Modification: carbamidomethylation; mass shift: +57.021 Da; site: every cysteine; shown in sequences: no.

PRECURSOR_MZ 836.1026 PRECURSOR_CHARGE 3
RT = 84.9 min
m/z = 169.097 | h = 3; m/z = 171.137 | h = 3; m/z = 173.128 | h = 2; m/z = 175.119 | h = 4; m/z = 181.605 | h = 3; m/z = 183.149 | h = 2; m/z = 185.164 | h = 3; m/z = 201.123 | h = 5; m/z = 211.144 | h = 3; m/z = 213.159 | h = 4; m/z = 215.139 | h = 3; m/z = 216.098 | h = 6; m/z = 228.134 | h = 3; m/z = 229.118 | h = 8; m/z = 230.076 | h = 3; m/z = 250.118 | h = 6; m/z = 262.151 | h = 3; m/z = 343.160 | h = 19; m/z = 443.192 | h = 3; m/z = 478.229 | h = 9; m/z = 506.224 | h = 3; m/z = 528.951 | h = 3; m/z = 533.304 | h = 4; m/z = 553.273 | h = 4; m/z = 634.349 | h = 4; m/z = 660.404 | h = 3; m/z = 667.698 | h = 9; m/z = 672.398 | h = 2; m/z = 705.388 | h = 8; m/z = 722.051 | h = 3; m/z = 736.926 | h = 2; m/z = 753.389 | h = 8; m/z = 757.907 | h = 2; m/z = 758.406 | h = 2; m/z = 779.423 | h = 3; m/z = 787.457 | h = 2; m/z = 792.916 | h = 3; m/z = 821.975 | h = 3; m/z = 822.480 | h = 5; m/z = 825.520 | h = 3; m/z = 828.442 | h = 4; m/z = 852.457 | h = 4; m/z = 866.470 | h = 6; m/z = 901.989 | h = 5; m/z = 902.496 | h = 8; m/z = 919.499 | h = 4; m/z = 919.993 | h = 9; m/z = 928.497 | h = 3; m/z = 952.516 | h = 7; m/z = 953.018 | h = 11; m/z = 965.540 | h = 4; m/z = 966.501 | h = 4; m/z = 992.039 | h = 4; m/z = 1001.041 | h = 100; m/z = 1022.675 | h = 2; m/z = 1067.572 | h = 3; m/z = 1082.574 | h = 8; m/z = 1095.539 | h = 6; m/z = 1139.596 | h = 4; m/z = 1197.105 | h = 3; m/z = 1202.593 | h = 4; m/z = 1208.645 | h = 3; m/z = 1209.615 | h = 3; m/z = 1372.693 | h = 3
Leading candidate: LDNYPTCAVEALTRLETLIASR (0.99)
Modifications: only the fixed ones
Elemental formula: C108H180N30O36S
Monoisotopic mass: 2505.2897 Da
Mass error: -1.5 ppm
Matched intensity: 59%
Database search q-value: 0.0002
Protein's organism: Drosophila melanogaster
Residues the ladder does not order: A8-V9, A11-E16, T17-A20
Peak labels: 175.119 -> y1 +R, 262.151 -> y2 +S, 660.404 -> y6, 672.398 -> y12^2+, 736.926 -> y13^2+ +E, 821.975 -> y15^2+ +AV, 901.989 -> y16^2+ +C, 952.516 -> y17^2+ +T, 1001.041 -> y18^2+ +P, 1082.574 -> y19^2+ +Y, 722.051 -> y19^3+, 1139.596 -> y20^2+ +N, 1197.105 -> y21^2+ +D, 229.118 -> b2 +LD, 343.160 -> b3 +N, 506.224 -> b4 +Y, 992.039 -> y18-H2O^2+, 201.123 -> a2, 478.229 -> a4, 215.139 -> int(LT), 230.076 -> int(DN), 822.480 -> y15^2+ 13C, 902.496 -> y16^2+ 13C, 953.018 -> y17^2+ 13C

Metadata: Taxon: Drosophila melanogaster. The sample: material: ovary; genotype: transgenic Zucchini-TurboID; treatment: bait: Zucchini-TurboID; extract: streptavidin-enriched biotinylated peptides. The enzyme used for digestion was trypsin. Setup: Orbitrap Eclipse, HCD.